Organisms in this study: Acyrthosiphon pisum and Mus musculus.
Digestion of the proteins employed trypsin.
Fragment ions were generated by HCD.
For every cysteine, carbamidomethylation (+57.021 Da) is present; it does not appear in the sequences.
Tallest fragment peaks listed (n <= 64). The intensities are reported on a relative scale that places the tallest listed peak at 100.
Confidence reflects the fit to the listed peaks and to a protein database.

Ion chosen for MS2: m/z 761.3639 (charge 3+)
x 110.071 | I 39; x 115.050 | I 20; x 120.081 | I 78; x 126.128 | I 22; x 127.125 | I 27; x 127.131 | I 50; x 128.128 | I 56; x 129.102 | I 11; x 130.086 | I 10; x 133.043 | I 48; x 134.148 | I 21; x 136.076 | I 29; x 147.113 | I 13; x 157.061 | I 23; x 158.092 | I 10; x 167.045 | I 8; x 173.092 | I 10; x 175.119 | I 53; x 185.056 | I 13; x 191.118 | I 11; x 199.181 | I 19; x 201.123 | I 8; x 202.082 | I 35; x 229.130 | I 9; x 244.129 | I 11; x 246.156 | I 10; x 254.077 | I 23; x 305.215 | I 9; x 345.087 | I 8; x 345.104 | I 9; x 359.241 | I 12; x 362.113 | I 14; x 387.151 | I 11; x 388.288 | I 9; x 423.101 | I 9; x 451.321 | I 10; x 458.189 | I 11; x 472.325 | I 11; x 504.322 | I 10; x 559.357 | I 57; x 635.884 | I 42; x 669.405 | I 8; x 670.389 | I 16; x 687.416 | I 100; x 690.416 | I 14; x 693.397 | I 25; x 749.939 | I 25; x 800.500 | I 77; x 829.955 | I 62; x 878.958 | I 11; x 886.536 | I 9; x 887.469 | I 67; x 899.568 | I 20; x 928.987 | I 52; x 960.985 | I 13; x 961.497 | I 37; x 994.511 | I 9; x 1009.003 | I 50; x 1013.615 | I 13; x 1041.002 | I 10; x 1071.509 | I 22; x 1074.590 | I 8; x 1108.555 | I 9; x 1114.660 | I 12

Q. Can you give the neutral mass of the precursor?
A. A neutral mass of 2281.070 Da follows from (m/z − 1.00728) × 3.

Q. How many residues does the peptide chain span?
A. Its length is 19 residues.

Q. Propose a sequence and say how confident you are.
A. SNCM(+15.99)DCLDRTNVIQSLLAR (99%)

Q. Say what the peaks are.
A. y1 at 175.119, y2 at 246.156, y3 at 359.241, y4 at 472.325, y5 at 559.357, y6 at 687.416, y7 at 800.500, y8 at 899.568, y9 at 1013.615, y10 at 1114.660, y11^2+ at 635.884, y12^2+ at 693.397, y13^2+ at 749.939, y14^2+ at 829.955, y15^2+ at 887.469, y16^2+ at 960.985, y17^2+ at 1041.002, b2 at 202.082, b3 at 362.113, y1-17 at 158.092, y2-17 at 229.130, y6-18 at 669.405, y6-17 at 670.389, y15-17^2+ at 878.958, y16-64^2+ at 928.987, y17-64^2+ at 1009.003, b2-17 at 185.056, b3-17 at 345.087, internal SL at 201.123, internal CM(+15.99)D at 423.101, imm(C(cam)) at 133.043
Likely co-fragmented peptide: IITHPNFNGNTLDNDIMLIK, charge 3, m/z 761.73; its peaks: y1 at 147.113, y4 at 504.322, y8 at 961.497, b9 at 994.511, y9 at 1074.590, b10 at 1108.555